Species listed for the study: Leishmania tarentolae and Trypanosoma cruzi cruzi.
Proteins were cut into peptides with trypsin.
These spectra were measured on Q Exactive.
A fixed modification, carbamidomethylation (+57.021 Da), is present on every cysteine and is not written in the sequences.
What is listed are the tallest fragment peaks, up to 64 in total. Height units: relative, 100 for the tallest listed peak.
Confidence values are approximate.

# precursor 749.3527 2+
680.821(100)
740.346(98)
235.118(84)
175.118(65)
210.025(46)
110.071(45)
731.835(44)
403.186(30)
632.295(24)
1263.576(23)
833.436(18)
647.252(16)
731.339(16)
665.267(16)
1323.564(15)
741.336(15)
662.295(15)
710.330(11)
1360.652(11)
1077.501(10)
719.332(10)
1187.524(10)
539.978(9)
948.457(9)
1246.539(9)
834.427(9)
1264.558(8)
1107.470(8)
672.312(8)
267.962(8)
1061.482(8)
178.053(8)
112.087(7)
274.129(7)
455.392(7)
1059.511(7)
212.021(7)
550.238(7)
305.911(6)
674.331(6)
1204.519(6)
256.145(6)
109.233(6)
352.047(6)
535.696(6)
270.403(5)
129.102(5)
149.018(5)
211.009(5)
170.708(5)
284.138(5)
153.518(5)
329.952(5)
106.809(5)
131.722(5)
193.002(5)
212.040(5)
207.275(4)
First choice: HPWEDAASSWRR - 0.99
Modifications: none; Elemental formula: C66H92N22O19; Bond coverage: 6 of 11
Assignments:
* 110.071 = immonium H
* 112.087 = immonium R-NH3
* 175.118 = y1
* 235.118 = b2
* 256.145 = int(PW-CO)
* 284.138 = int(PW)
* 403.186 = b3-H2O
* 550.238 = b4
* 632.295 = y10++
* 647.252 = b5-H2O
* 662.295 = b11++
* 665.267 = b5
* 672.312 = y11-NH3++
* 674.331 = y5-NH3
* 680.821 = y11++
* 740.346 = parent-H2O++
* 833.436 = y7
* 948.457 = y8
* 1077.501 = y9
* 1246.539 = y10-NH3
* 1263.576 = y10
* 1323.564 = b11
* 1360.652 = y11